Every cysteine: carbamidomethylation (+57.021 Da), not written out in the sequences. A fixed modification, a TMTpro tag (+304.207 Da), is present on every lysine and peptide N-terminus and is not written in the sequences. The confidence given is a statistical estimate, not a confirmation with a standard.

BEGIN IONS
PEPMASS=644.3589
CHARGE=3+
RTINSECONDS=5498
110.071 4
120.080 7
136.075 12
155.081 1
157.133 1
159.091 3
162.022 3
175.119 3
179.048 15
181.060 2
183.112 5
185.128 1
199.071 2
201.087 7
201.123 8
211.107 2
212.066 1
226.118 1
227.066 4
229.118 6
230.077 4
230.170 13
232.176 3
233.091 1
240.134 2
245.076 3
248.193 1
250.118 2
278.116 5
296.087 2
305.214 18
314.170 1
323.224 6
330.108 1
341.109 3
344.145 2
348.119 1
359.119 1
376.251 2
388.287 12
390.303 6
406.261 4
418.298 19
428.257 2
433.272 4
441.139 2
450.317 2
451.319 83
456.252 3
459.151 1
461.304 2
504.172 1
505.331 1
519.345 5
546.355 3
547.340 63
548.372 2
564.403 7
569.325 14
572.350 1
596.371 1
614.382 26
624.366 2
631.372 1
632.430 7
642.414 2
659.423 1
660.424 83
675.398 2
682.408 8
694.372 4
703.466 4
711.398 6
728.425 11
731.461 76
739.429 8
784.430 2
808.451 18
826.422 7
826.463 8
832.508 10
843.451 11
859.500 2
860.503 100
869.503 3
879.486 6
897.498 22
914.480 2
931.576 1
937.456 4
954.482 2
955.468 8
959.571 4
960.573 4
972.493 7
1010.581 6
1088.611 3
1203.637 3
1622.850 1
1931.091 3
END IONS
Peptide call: LELAEVEDNYK, very strong
PTMs: only the fixed ones
Chemical formula: C74[13C]14H141N15[15N]4O28
Bonds covered: 10 of 10
From protein: Tax1-binding protein 1 homolog (Tax1bp1, Q3UKC1)
Species: Mus musculus
Precursor neutral mass: 1930.055 Da
Residues whose order the peaks leave open: none
Fragment assignments:
b5 860.503
b3 660.424
y1 451.319
b4 731.461
b2 547.340
y2 614.382
b1 418.298
tag ion 305.214
imm. Y 136.075
y3 728.425
y4 843.451
a5 832.508
y5-NH3 955.468
EV-CO internal 201.123
AE internal 201.087
a3 632.430
y5 972.493
y4-NH3 826.422
a1 390.303
y3-NH3 711.398
EV internal 229.118
a2 519.345
ED-H2O internal 227.066
b6 isotope 960.573
b6 959.571
a4 703.466
DN internal 230.077
ED internal 245.076
b7 1088.611
b8 1203.637
EDN-H2O internal 341.109
y5-H2O 954.482
VED internal 344.145
EV-H2O internal 211.107
b3-H2O 642.414
a6 931.576
LA-CO internal 157.133
LA internal 185.128
y2-H2O 596.371
EDN internal 359.119
ELA internal 314.170

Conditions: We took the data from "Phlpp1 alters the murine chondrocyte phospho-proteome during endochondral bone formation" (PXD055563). Source species: Mus musculus. Recorded for this sample: material: chondrocytes; extract: total protein (unenriched); fraction: 09. Enzyme: trypsin. Acquired on Orbitrap Fusion Lumos.